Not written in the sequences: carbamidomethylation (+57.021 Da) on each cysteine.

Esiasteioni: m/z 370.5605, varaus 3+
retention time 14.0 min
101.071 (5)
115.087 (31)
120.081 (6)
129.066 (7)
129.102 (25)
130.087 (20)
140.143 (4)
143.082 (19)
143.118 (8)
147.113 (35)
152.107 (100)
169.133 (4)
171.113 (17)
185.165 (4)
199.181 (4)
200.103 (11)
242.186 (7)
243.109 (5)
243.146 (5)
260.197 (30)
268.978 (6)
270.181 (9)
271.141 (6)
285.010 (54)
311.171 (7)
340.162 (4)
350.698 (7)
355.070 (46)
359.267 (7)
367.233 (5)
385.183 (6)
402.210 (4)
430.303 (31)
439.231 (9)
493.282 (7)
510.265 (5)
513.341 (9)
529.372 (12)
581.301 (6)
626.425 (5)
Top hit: AAGANK(cr)VAVIK
P(correct): 0.99
Calculated monoisotopic mass: 1108.6604 Da
Precursor error: -0.7 ppm
Bond coverage: 9 of 10
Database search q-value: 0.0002
From protein: Large ribosomal subunit protein bL12 (rplL, P0A7K4)
Position in protein: 61-71
Observed mass: 1108.660 Da
Stretches of unproven order: none
Ions assigned: 147.113 y1, 260.197 y2, 359.267 y3, 430.303 y4, 529.372 y5, 143.082 b2, 200.103 b3, 271.141 b4, 385.183 b5, 581.301 b6, 129.102 y1-H2O, 130.087 y1-NH3, 242.186 y2-H2O, 115.087 a2, 243.146 a4, 243.109 internal GAN, 270.181 internal VAV, 367.233 internal K(cr)VA, 439.231 internal GANK(cr)

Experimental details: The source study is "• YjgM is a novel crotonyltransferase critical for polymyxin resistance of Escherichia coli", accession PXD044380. The analysed material came from Escherichia coli. Conditions of this sample: material: whole-cell protein; genotype: wild type; extract: crotonyl-lysine peptide enrichment. Enzyme used for proteolysis: trypsin. Note that the data were acquired on Q Exactive with HCD fragmentation.